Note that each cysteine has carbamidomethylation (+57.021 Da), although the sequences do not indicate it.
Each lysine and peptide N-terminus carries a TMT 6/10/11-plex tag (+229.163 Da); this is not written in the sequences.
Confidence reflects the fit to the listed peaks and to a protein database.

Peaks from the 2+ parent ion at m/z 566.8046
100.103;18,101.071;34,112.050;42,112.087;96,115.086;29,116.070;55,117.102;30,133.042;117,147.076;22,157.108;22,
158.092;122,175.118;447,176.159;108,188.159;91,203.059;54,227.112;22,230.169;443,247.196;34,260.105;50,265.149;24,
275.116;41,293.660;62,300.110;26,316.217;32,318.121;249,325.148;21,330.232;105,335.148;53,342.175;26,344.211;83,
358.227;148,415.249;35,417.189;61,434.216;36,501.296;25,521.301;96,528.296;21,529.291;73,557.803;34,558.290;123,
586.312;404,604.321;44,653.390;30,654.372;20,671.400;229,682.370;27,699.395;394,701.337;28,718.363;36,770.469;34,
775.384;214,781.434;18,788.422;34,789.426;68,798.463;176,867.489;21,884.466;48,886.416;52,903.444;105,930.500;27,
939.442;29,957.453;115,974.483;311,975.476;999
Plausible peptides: {"QGNGIVCR": 0.99}
PTMs: only the fixed ones | Share of listed intensity explained: 58% | Backbone bonds with an ion: 7 of 7 | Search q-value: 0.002 | Protein: EGF-like domain-containing protein (NEMVEDRAFT_v1g80370, A7RGE4) | Position in protein: 159-166 | Protein's organism: Nematostella vectensis | Observed mass: 1131.595 Da | Residues the ladder does not order: none
Peak annotations: y1 (175.12), y2 (335.15), y3 (434.22), y5 (604.32), y6 (718.36), y7 (775.38), b1 (358.23), b2 (415.25), b3 (529.29), b4 (586.31), b5 (699.40), b6 (798.46), y1-H2O (157.11), y1-NH3 (158.09), y2-NH3 (318.12), y3-NH3 (417.19), y6-NH3 (701.34), b5-NH3 (682.37), b6-NH3 (781.43), a1 (330.23), a3 (501.30), a5 (671.40), a6 (770.47), p-H2O 2+ (557.80), p-NH3 2+ (558.29), internal VC (260.11), internal GNGI (342.18), imm. Q (101.07), imm. R-NH3 (112.09), imm. C(cam) (133.04), whole tag (230.17)

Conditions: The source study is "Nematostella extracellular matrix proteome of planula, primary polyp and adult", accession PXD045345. The biological source of the sample is Nematostella vectensis. Protease: trypsin. Data were collected on Q Exactive.